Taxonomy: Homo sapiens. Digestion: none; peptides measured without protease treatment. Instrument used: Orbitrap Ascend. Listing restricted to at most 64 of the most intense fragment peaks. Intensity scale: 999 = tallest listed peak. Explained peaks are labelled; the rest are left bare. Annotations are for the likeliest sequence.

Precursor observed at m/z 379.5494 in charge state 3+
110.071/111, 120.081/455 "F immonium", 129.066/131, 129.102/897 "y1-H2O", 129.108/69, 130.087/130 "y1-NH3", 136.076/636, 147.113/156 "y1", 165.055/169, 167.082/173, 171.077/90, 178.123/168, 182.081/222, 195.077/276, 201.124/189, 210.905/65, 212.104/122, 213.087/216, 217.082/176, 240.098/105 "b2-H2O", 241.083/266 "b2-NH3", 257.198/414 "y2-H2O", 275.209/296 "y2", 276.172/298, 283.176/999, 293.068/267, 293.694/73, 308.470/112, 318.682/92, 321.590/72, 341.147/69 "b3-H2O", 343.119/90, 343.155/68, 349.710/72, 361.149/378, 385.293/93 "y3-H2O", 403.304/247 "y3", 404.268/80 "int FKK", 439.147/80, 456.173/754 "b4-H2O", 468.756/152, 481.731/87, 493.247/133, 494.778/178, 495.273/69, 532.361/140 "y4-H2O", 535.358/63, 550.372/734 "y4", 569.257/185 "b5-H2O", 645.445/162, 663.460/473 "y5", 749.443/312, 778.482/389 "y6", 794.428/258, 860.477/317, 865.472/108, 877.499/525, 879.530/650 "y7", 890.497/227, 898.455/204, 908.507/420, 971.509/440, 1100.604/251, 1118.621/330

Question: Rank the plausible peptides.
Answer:
1. QETDIFKKK (confidence 99%)

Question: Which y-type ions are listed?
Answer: y1, y2, y3, y4, y5, y6 and y7.